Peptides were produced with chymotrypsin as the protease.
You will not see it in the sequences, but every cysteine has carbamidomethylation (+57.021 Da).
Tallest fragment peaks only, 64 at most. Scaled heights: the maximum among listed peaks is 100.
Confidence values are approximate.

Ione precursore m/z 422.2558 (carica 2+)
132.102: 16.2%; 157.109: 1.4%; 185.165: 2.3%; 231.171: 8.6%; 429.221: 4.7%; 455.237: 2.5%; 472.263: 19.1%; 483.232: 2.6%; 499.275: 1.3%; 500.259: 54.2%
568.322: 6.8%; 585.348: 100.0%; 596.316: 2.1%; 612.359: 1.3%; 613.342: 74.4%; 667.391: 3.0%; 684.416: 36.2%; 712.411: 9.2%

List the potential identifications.
RGTGGALVL (firm, 99%)

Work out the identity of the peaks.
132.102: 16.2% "y1"; 157.109: 1.4% "?"; 185.165: 2.3% "?"; 231.171: 8.6% "y2"; 429.221: 4.7% "b5"; 455.237: 2.5% "?"; 472.263: 19.1% "a6"; 483.232: 2.6% "b6-NH3"; 499.275: 1.3% "?"; 500.259: 54.2% "b6"
568.322: 6.8% "?"; 585.348: 100.0% "a7"; 596.316: 2.1% "b7-NH3"; 612.359: 1.3% "?"; 613.342: 74.4% "b7"; 667.391: 3.0% "?"; 684.416: 36.2% "a8"; 712.411: 9.2% "b8"